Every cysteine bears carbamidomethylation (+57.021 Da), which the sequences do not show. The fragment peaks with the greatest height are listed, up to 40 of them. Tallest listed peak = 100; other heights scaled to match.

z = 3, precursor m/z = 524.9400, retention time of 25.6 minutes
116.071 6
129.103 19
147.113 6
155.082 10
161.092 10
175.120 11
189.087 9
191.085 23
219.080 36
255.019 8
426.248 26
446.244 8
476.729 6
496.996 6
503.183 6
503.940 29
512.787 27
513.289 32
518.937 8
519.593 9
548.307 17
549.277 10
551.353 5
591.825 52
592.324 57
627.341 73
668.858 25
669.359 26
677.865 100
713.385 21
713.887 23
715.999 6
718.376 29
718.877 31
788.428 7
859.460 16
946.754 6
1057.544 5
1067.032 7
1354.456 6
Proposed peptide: M(ox)ATASAPGRAGPNSLR
Confidence: 0.90
Competing matches: none close
Formula: C63H109N23O22S | Theoretical neutral mass: 1571.7838 Da | Precursor error: +9.1 ppm | Share of listed intensity explained: 66% | Taxon: Homo sapiens | Neutral mass: 1571.798 Da | Order taken from the database: P7-L15
Marked peaks:
ion	m/z
y1	175.120
y10++	512.787
y11++	548.307
y12++	591.825
y13++	627.341
y14++	677.865
y15++	713.385
b2	219.080
y14-H2O++	668.858
y14-NH3++	669.359
b2-CH4SO	155.082
a2	191.085
p-H2O+++	518.937
y10++ iso1	513.289
y12++ iso1	592.324
y15++ iso1	713.887

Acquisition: Taxon: Homo sapiens. Proteins were proteolysed with trypsin. Which fragmentation method? HCD.